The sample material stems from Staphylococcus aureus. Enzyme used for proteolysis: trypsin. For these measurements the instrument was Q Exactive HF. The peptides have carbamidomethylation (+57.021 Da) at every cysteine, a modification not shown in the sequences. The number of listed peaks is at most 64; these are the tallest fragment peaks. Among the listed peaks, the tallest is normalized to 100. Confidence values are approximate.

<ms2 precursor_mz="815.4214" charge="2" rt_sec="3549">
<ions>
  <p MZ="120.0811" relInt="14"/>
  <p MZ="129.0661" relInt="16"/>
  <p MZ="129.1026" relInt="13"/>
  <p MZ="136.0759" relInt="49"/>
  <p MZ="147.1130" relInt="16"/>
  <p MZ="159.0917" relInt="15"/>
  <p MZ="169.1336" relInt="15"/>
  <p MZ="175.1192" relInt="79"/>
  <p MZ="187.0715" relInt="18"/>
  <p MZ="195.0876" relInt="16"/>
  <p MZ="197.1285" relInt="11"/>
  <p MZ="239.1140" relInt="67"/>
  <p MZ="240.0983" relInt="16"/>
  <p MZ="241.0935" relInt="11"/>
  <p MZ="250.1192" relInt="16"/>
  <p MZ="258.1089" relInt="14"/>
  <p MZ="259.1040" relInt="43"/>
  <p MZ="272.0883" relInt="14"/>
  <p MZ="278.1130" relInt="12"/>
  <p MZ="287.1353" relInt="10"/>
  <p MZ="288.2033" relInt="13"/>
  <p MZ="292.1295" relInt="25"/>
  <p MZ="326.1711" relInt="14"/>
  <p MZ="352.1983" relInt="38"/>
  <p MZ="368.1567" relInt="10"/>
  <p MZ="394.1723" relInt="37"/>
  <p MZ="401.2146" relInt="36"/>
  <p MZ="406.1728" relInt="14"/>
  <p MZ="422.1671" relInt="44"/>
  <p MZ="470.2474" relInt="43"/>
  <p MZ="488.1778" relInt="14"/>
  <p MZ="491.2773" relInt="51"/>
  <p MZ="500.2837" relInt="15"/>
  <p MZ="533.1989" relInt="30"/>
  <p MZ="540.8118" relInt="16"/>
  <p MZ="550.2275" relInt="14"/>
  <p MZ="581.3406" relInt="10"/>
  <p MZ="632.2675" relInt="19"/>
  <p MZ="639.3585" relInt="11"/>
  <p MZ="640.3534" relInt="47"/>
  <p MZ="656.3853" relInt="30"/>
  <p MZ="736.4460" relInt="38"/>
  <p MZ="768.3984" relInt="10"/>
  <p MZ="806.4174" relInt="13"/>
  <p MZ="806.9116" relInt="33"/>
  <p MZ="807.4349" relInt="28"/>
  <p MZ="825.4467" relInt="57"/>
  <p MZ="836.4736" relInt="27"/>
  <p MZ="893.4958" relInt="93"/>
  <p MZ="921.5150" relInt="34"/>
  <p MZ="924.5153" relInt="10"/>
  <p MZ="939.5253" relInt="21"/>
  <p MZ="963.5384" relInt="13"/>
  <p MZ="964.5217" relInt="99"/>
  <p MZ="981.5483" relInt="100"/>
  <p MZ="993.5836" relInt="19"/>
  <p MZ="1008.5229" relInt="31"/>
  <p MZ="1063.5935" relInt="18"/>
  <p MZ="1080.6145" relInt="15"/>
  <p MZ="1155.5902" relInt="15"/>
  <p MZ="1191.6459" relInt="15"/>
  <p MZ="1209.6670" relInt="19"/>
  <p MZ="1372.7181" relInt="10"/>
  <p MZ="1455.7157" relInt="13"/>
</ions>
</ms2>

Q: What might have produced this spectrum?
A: {"GSNYQVPVEVRPER": 0.99}

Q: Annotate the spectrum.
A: y8 981.55, y8-17 964.52, y1 175.12, y8(2+) 491.28, immonium Y 136.08, b4 422.17, b3 259.10, a4 394.17, y3 401.21, prec-17(2+) 806.91, b5-17 533.20, y5 656.39, YQ internal 292.13, b6-17 632.27, y9-17 1063.59, y9(2+) 540.81, NY-28 internal 250.12, y9 1080.61, VP-28 internal 169.13, y10-17 1191.65, PVE internal 326.17, NYQ internal 406.17, b5 550.23, b13 1455.72, prec-18(2+) 806.42, y8-18 963.54, NY internal 278.11, VP internal 197.13, b3-18 241.09, y5-17 639.36, y6-17 768.40, y2-17 287.14, PVEVR internal 581.34